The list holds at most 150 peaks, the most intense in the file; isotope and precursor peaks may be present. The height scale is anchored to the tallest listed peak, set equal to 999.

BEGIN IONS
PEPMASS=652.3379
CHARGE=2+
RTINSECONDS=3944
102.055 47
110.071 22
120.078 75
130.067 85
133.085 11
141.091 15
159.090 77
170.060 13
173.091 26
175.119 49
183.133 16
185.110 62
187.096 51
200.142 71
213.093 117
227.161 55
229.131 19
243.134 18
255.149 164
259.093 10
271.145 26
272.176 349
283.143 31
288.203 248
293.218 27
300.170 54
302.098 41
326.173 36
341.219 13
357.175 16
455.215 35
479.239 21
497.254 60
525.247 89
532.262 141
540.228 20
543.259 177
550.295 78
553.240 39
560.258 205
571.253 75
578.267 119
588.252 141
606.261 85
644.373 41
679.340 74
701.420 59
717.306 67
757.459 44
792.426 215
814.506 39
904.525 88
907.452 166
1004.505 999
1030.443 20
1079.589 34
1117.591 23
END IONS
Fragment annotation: 102.055 imm. E; 159.090 imm. W; 175.119 y1; 243.134 internal-LE; 272.176 a2; 288.203 y2; 300.170 b2; 326.173 internal-LPD; 455.215 internal-PDLE; 550.295 y4; 679.340 y5; 717.306 internal-PDLEFD; 792.426 y6; 907.452 y7; 1004.505 y8; 1117.591 y9
Likeliest peptide: WLPDLEFDIR
Confidence: 99%
Formula: C62H90N14O17
Calculated monoisotopic mass: 1302.6608 Da
Error: +0.3 ppm
Cleavages seen: 8 of 9
Precursor neutral mass: 1302.661 Da

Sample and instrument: Cleavage enzyme: trypsin.